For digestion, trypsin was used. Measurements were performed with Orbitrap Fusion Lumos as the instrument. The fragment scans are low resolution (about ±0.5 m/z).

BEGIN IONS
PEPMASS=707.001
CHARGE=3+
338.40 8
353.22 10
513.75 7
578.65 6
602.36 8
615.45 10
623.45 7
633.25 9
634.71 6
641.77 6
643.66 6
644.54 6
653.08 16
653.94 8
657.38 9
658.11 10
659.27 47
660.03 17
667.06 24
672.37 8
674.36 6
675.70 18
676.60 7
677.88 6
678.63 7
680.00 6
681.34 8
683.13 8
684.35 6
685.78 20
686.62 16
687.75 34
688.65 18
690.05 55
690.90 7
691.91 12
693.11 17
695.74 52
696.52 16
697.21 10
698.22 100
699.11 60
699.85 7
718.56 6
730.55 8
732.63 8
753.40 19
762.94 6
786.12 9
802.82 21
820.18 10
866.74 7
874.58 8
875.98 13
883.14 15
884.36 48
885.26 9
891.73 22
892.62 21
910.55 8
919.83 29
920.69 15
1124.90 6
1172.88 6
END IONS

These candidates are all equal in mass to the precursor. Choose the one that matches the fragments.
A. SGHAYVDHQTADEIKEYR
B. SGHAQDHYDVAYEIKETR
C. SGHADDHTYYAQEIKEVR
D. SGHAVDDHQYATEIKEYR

Candidate A. Matches (b and y ions) = 12 for A, 5 for B, 4 for C and 8 for D.

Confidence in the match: probable, 95%
Peak labels:
y2 338.40
b4 353.22
b6 615.45
b12++ 641.77
y16+++ 659.27
y11++ 695.74
b14++ 762.94
y13++ 802.82
y14++ 884.36
b16++ 891.73
y15-H2O++ 910.55
y15++ 919.83